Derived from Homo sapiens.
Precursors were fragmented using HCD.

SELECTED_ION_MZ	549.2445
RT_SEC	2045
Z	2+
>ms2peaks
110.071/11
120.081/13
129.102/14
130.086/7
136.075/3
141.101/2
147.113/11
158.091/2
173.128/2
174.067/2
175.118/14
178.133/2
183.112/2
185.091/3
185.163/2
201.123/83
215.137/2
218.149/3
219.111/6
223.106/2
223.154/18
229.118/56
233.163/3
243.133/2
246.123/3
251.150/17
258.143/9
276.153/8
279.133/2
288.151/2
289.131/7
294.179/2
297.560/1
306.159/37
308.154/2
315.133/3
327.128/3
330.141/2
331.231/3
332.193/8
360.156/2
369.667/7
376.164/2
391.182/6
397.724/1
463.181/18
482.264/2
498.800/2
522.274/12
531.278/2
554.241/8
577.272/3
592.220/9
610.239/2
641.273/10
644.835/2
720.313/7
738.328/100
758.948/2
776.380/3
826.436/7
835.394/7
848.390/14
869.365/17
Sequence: DLMPSYDEK, 99%
Formula: C47H72N10O18S; Mass error: -0.2 ppm; Explained intensity: 61%; Cleavages seen: 7 of 8; Observed mass: 1096.474 Da; Stretches of unproven order: D1-L2
Ions assigned: 147.113 y1; 276.153 y2; 391.182 y3; 554.241 y4; 641.273 y5; 738.328 y6; 369.667 y6^2; 869.365 y7; 229.118 b2; 360.156 b3; 129.102 y1-H2O; 130.086 y1-NH3; 258.143 y2-H2O; 720.313 y6-H2O; 201.123 a2; 185.091 internal-PS; 463.181 internal-PSYD; 592.220 internal-PSYDE; 136.075 immonium Y